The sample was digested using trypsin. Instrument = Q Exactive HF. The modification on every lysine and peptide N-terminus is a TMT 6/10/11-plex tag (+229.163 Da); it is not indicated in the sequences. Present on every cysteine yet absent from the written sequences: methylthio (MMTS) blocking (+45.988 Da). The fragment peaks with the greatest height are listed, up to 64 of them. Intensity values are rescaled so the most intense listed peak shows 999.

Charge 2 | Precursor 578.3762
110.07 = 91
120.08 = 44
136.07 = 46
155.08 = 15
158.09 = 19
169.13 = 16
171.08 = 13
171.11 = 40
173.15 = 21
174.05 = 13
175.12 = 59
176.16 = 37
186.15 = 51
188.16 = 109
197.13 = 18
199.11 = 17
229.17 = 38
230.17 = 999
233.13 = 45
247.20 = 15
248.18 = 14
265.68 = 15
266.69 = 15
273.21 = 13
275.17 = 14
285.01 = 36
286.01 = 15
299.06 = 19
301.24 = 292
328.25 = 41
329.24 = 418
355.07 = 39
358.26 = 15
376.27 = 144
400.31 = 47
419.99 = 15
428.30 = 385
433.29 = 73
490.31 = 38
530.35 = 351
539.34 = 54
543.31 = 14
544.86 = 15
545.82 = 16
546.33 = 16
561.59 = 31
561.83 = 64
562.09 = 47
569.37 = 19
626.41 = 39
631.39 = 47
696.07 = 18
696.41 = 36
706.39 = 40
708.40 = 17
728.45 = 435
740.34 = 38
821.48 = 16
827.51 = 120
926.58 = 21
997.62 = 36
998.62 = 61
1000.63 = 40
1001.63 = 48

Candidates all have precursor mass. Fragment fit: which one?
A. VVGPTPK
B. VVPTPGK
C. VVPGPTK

B

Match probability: 99%
Explained peaks: 230.17 = whole tag, 728.45 = y5, 329.24 = b1, 428.30 = b2, 530.35 = y3, 301.24 = a1, 376.27 = y1, 827.51 = y6, 433.29 = y2, 631.39 = y4, 400.31 = a2, 171.11 = PT-CO internal, 626.41 = b4, 569.37 = precursor-H2O(2+), 197.13 = VP internal, 199.11 = PT internal, 169.13 = VP-CO internal, 155.08 = PG internal, 358.26 = y1-H2O